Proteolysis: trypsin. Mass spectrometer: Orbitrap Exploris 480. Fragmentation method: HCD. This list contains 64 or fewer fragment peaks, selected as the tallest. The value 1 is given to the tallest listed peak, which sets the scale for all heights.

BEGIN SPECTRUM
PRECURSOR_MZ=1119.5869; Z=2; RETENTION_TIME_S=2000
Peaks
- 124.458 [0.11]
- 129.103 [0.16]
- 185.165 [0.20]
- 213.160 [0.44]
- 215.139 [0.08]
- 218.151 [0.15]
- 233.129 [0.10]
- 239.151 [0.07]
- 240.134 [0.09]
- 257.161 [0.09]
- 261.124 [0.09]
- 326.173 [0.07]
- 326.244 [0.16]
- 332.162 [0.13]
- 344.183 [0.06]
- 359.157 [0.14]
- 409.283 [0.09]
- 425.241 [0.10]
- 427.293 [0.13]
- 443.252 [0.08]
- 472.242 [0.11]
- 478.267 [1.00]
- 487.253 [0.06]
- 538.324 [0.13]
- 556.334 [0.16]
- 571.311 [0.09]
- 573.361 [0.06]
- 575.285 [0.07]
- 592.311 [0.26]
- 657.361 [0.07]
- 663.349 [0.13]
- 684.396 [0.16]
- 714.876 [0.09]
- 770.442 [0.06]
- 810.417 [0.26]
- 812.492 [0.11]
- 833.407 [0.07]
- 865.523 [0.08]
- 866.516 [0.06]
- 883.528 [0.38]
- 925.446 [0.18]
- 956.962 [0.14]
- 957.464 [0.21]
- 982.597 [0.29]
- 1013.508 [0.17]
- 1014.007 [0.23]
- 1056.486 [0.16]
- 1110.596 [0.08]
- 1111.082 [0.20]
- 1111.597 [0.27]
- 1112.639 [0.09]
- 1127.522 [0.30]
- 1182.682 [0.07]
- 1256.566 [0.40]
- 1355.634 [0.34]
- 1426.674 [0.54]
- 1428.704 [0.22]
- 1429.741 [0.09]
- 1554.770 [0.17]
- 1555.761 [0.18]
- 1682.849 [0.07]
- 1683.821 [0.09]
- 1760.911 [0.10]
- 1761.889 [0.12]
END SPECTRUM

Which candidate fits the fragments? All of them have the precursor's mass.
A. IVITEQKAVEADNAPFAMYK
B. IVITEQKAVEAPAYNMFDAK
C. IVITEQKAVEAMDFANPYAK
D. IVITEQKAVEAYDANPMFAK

IVITEQKAVEAMDFANPYAK, option C.

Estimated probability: 99%
Identified fragments: 218.151 -> y2 | 478.267 -> y4 | 592.311 -> y5 | 663.349 -> y6 | 810.417 -> y7 | 925.446 -> y8 | 1056.486 -> y9 | 1127.522 -> y10 | 1256.566 -> y11 | 1355.634 -> y12 | 1426.674 -> y13 | 1554.770 -> y14 | 956.962 -> y17++ | 1013.508 -> y18++ | 213.160 -> b2 | 326.244 -> b3 | 427.293 -> b4 | 556.334 -> b5 | 684.396 -> b6 | 812.492 -> b7 | 883.528 -> b8 | 982.597 -> b9 | 1182.682 -> b11 | 657.361 -> b12++ | 714.876 -> b13++ | 129.103 -> y1-H2O | 575.285 -> y5-NH3 | 833.407 -> y15-NH3++ | 409.283 -> b4-H2O | 538.324 -> b5-H2O | 865.523 -> b8-H2O | 185.165 -> a2 | 215.139 -> int IT | 233.129 -> int PY-CO | 257.161 -> int QK | 261.124 -> int PY | 326.173 -> int ITE-H2O | 332.162 -> int PYA | 344.183 -> int ITE | 359.157 -> int TEQ | 443.252 -> int VITE | 472.242 -> int ITEQ | 487.253 -> int TEQK | 957.464 -> y17++ isotope | 1014.007 -> y18++ isotope | 1555.761 -> y14 isotope